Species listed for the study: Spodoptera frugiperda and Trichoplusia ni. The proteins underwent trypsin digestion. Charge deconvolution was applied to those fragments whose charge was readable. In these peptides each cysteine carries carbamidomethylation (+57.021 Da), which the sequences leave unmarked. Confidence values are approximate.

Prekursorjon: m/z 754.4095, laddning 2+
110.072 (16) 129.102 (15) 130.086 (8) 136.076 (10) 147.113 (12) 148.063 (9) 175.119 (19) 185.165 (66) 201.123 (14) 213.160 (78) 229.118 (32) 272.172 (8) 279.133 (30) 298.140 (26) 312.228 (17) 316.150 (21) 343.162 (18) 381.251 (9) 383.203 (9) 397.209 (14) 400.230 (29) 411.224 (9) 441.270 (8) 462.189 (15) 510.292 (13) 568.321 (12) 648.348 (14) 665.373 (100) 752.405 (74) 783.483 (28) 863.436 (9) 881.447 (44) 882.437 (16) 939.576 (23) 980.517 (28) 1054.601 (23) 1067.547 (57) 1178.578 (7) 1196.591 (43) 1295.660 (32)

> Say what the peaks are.
y1 +R 175.119; y3 +PQ 400.230; y5 +PA 568.321; y6 +P 665.373; y7 +S 752.405; y8 +E 881.447; y9 +V 980.517; y10 +S 1067.547; y11 +E 1196.591; y12 +V 1295.660; b2 +VI 213.160; b3 +V 312.228; b4 +E 441.270; y3-17 383.203; y6-17 648.348; y8-18 863.436; y11-18 1178.578; b5-18 510.292; a2 185.165; VE-28 internal 201.123; VE internal 229.118; VES-18 internal 298.140; VES internal 316.150

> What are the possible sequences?
  VIVESVESPPAPQR | 0.99

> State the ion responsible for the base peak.
m/z 665.373 represents y6, namely the last 6 residues (PPAPQR), charge 1+.

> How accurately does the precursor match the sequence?
The theoretical value, m/z 754.4094, yields a relative error of +0.2 ppm.